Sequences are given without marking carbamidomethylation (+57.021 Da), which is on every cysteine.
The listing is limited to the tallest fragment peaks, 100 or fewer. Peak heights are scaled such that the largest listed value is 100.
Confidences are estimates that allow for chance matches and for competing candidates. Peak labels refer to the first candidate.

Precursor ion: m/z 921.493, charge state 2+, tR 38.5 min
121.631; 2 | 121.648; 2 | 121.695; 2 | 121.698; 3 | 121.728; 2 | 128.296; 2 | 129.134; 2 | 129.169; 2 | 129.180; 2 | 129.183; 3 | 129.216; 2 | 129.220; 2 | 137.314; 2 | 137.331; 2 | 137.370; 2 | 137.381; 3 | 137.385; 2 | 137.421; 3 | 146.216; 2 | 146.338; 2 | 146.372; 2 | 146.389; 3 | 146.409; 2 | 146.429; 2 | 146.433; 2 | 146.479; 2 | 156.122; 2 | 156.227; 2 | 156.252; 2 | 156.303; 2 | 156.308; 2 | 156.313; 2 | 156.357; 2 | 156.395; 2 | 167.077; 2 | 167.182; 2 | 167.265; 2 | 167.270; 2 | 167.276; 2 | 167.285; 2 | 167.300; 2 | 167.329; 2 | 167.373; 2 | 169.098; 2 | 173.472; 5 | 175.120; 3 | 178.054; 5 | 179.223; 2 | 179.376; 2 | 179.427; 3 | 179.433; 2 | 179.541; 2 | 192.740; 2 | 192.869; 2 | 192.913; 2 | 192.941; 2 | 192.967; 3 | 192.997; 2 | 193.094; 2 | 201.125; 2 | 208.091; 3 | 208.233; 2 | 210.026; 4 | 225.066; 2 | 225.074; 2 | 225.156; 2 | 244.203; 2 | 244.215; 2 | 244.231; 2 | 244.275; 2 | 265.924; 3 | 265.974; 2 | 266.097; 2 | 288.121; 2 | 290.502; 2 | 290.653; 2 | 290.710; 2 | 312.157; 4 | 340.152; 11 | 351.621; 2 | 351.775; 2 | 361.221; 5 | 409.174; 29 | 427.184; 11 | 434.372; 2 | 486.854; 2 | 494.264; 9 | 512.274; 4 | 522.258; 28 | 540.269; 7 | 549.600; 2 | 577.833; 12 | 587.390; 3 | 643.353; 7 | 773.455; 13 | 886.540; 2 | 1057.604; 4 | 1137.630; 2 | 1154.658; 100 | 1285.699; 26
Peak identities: y1 at 175.120; y3 at 361.221; y5 at 587.390; y7 at 773.455; y8 at 886.540; y10 at 1057.604; y11 at 1154.658; y11 2+ at 577.833; y12 at 1285.699; y12 2+ at 643.353; y11-NH3 at 1137.630; b3-NH3 at 340.152; b4-NH3 at 427.184; b5-NH3 at 540.269; int. SI at 201.125
Call: QEVSIMPGNIGELLSVR
Estimated probability: 0.99
Modifications: none; Calculated monoisotopic mass: 1840.9717 Da; Share of listed intensity explained: 45%; Bonds covered: 8 of 16; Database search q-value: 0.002; Order not fixed by the main ion series: Q1-I5, G8-N9, G11-E12, S15-V16

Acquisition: The sample was sourced from Candidatus Kuenenia stuttgartensis. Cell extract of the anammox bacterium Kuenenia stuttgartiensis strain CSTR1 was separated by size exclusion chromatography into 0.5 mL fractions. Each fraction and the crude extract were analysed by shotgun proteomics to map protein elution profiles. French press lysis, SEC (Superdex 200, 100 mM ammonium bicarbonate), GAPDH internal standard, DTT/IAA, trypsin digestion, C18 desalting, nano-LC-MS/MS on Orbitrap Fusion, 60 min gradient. Experimental condition: run type: fraction series; strain: CSTR1; material: cell extract; extract: size exclusion fraction F3 (0.5 mL); fraction: F3. Enzyme: trypsin. The spectra come from Orbitrap Fusion, and fragmentation was by HCD.